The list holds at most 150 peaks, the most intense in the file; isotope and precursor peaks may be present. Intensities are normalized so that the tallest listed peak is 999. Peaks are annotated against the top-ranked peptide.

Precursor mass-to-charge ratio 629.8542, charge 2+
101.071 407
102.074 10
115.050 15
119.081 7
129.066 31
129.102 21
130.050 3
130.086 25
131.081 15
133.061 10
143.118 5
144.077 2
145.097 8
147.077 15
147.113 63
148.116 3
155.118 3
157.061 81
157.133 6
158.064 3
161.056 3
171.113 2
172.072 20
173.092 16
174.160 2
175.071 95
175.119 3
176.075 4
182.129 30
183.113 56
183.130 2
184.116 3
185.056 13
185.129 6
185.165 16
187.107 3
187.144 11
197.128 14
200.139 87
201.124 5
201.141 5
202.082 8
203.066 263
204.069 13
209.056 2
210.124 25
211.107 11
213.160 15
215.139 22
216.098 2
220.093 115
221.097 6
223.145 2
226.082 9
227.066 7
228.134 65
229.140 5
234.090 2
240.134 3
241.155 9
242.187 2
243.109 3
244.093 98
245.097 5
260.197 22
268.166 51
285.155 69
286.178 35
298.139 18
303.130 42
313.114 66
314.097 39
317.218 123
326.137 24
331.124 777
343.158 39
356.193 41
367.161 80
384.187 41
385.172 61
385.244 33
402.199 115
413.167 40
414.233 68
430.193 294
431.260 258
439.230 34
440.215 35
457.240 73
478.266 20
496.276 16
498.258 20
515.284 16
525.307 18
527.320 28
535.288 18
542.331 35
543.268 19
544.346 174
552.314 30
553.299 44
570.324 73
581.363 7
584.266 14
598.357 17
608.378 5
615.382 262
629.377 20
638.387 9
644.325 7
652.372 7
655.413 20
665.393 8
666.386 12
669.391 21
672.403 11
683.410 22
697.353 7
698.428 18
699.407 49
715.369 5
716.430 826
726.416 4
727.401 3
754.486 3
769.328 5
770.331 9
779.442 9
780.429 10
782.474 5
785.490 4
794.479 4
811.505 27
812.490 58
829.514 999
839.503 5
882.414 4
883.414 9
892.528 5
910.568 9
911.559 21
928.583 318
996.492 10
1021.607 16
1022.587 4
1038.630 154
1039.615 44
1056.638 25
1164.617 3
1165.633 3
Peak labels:
  147.11 y1 +K
  260.20 y2 +I
  317.22 y3 +G
  431.26 y4 +N
  544.35 y5 +I
  615.38 y6 +A
  716.43 y7 +T
  829.51 y8 +I
  928.58 y9 +V
  1056.64 y10 +Q
  203.07 b2 +SD
  331.12 b3 +Q
  430.19 b4 +V
  644.33 b6 +IT
  715.37 b7 +A
  129.10 y1-H2O
  130.09 y1-NH3
  242.19 y2-H2O
  414.23 y4-NH3
  527.32 y5-NH3
  598.36 y6-NH3
  699.41 y7-NH3
  811.51 y8-H2O
  812.49 y8-NH3
  910.57 y9-H2O
  911.56 y9-NH3
  1038.63 y10-H2O
  1039.62 y10-NH3
  185.06 b2-H2O
  313.11 b3-H2O
  314.10 b3-NH3
  413.17 b4-NH3
  697.35 b7-H2O
  175.07 a2
  303.13 a3
  402.20 a4
  143.12 internal GI-CO
  144.08 internal NG-CO
  145.10 internal TA-CO
  157.13 internal AI-CO
  171.11 internal GI
  172.07 internal NG
  173.09 internal TA
  185.13 internal AI
  185.17 internal VI-CO
  187.14 internal IT-CO
  197.13 internal IT-H2O
  200.14 internal QV-CO
  213.16 internal VI
  215.14 internal IT
  216.10 internal DQ-CO
  228.13 internal QV
  244.09 internal DQ
  268.17 internal ITA-H2O
  285.16 internal ING
  286.18 internal ITA
  356.19 internal AING
  385.24 internal VITA
  101.07 Q immonium
  102.07 Q immonium+i
  148.12 y1+i
  176.08 a2+i
  201.14 internal QV-CO+i
  204.07 b2+i
  229.14 internal QV+i
  245.10 internal DQ+i
Candidates:
  SDQVITAINGIK, 99%
Mods: none
Formula: C54H95N15O19
Precursor mass error: +0.8 ppm
Share of listed intensity explained: 81%
Bond coverage: 10 of 11
Order not fixed by the main ion series: S1-D2

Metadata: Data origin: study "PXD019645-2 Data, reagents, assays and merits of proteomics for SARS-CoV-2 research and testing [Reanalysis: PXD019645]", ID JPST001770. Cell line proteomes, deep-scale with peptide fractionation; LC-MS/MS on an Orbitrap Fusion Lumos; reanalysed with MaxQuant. The peptides come from proteins digested with trypsin. Tandem mass spectra were obtained on Orbitrap Fusion Lumos.